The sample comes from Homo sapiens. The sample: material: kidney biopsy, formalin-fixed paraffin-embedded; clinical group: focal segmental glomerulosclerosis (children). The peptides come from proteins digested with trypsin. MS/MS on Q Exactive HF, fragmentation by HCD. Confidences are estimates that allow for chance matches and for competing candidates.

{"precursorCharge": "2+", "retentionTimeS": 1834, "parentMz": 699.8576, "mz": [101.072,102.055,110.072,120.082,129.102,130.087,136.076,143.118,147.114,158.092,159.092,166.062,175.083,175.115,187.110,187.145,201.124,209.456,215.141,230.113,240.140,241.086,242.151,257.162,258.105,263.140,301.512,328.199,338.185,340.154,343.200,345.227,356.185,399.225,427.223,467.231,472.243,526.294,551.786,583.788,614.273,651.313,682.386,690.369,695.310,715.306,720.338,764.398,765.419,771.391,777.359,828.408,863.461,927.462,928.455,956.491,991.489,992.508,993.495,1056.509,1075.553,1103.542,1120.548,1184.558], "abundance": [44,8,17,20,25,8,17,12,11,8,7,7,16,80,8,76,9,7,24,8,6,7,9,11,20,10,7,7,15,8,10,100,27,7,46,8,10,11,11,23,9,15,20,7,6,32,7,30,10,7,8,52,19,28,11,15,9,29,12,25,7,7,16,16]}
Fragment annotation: [(187.145, "a2"), (828.408, "y6"), (101.072, "immonium Q"), (715.306, "y5"), (764.398, "y6-CH4SO"), (992.508, "y8-CH4SO"), (927.462, "y7"), (1056.509, "y8"), (215.141, "b2"), (583.788, "y9-H2O++"), (136.076, "immonium Y"), (1184.558, "y9"), (338.185, "y2"), (651.313, "y5-CH4SO"), (343.200, "b3"), (472.243, "b4"), (614.273, "y4"), (158.092, "y1-NH3"), (102.055, "immonium E"), (467.231, "y3")]
Leading candidate: TLQEVLTM[Oxidation]EYR, 99%
PTMs: oxidation on M8 | Precursor error: +10.4 ppm | Cleavages seen: 8 of 10 | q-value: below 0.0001 | Protein's organism: Homo sapiens | Measured neutral mass: 1397.701 Da